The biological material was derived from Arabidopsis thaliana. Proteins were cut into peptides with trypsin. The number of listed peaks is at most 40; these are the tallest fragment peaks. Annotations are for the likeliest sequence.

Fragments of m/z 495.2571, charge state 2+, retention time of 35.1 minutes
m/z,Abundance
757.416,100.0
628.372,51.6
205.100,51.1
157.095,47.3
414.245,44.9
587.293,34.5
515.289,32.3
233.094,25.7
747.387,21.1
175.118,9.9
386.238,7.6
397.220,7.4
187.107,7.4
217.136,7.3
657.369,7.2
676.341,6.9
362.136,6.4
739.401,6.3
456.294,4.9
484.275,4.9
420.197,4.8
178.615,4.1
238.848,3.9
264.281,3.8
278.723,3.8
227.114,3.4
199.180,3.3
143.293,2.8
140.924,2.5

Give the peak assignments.
175.12 is y1, 414.25 is y4, 515.29 is y5, 628.37 is y6, 757.42 is y7, 233.09 is b2, 362.14 is b3, 397.22 is y4-17, 739.40 is y7-18, 205.10 is a2

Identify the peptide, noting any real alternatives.
TMELTPAAR, 0.99

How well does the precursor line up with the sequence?
Calc. m/z 495.2579, error -1.5 ppm.

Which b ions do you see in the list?
b2 and b3.